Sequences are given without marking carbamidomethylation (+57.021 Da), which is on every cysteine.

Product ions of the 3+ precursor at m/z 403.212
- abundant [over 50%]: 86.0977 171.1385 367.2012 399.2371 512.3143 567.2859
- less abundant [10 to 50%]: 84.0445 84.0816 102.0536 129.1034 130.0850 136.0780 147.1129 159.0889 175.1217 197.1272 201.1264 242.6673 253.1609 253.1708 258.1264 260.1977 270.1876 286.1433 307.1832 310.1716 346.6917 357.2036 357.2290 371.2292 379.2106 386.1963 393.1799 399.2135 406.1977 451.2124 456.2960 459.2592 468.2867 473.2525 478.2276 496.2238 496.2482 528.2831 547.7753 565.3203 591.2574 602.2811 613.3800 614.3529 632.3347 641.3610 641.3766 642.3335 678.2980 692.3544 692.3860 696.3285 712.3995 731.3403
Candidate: LRELEAEGYK 0.99
Modifications: none; Monoisotopic mass: 1206.6245 Da; Bond coverage: 9 of 9; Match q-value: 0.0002; Protein: Bifunctional polynucleotide phosphatase/kinase (PNKP, Q96T60); Protein positions: 203-212; Measured neutral mass: 1206.614 Da; Order not fixed by the main ion series: none
Explained peaks:
* 147.1129 = y1
* 310.1716 = y2
* 367.2012 = y3
* 496.2482 = y4
* 567.2859 = y5
* 696.3285 = y6
* 547.7753 = y9^2
* 270.1876 = b2
* 399.2371 = b3
* 512.3143 = b4
* 641.3610 = b5
* 712.3995 = b6
* 129.1034 = y1-18
* 130.0850 = y1-17
* 478.2276 = y4-18
* 678.2980 = y6-18
* 253.1708 = b2-17
* 84.0445 = imm. E-18
* 84.0816 = imm. K-17
* 86.0977 = imm. L/I
* 102.0536 = imm. E
* 136.0780 = imm. Y

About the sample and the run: Sample organism: Homo sapiens. Conditions of this sample: material: induced pluripotent stem cells; strain: 32R1-P32. Digestion enzyme: trypsin. Data acquired on TripleTOF 5600.